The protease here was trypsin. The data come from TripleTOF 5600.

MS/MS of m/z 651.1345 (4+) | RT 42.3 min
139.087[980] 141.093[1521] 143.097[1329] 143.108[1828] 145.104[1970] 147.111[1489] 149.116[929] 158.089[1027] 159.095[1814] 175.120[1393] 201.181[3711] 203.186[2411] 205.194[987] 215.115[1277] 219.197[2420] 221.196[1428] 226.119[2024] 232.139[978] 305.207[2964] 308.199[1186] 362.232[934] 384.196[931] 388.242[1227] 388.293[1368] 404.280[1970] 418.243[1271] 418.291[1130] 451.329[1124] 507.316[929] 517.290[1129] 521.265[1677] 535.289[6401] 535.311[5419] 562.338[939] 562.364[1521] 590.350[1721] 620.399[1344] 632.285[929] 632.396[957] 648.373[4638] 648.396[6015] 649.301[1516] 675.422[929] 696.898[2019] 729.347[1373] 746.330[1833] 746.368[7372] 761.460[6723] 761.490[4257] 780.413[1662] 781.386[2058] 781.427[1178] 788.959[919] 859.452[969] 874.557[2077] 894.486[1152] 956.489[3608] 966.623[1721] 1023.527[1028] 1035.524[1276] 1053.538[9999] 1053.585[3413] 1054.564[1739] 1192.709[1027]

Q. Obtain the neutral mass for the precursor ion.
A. Subtract 1.00728 from the m/z and multiply the result by 4: 2600.509 Da.

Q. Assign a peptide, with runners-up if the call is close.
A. (+304.21)-TEILLLEK(+304.21)PPLPQTGMGR (0.99)

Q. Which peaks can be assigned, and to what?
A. 175.120 y1, 232.139 y2, 649.301 y6, 746.368 y7, 859.452 y8, 956.489 y9, 1053.538 y10, 535.311 b2, 648.396 b3, 761.460 b4, 874.557 b5, 158.089 y1-NH3, 215.115 y2-NH3, 632.285 y6-NH3, 729.347 y7-NH3, 1035.524 y10-H2O, 517.290 b2-H2O, 507.316 a2, 620.399 a3, 226.119 internal PQ, 308.199 internal PPL

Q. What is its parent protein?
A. NIF3-like protein 1 (NIF3L1, A0ABI7ZZB8), residues 234 to 251.